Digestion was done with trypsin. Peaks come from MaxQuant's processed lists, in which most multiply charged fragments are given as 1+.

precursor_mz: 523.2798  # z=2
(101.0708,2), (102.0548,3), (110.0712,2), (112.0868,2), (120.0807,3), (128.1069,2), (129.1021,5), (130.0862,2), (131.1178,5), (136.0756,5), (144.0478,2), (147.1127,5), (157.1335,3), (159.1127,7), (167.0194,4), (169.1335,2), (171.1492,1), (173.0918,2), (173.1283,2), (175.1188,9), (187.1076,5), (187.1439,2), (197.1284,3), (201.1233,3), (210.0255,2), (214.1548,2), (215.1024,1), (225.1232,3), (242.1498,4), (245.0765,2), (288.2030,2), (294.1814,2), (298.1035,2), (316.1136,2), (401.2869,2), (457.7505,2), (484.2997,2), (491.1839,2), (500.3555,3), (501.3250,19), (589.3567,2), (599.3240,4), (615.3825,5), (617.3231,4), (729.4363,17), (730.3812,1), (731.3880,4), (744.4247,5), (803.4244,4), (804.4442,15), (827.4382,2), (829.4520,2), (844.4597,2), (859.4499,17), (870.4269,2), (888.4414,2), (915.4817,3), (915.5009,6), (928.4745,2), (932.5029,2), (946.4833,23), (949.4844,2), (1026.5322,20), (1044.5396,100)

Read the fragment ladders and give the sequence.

The 2+ precursor at m/z 523.2798 corresponds to a neutral mass of 1044.545 Da.

Beginning at water plus a proton (19.018), read the y ions from the C-terminus:
y1 175.1188: +156.1010 = R
y2 288.2030: +113.0842 = L/I
y3 401.2869: +113.0839 = L/I
y4 500.3555: +99.0686 = V
y5 615.3825: +115.0270 = D
y6 744.4247: +129.0422 = E
y7 859.4499: +115.0252 = D
y8 946.4833: +87.0334 = S
Subtracting the last y ion from MH+: 99.07 = V

The assignment is VSDEDVLLR, and calculation gives its mass as 1044.545 Da. Note that the steps do not separate L from I.

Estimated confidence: high
Peak assignments: 175.1188 (y1 +R), 288.2030 (y2 +L), 401.2869 (y3 +L), 500.3555 (y4 +V), 615.3825 (y5 +D), 744.4247 (y6 +E), 859.4499 (y7 +D), 946.4833 (y8 +S), 187.1076 (b2 +VS), 928.4745 (y8-H2O), 159.1127 (a2), 102.0548 (immonium E), 112.0868 (immonium R-NH3)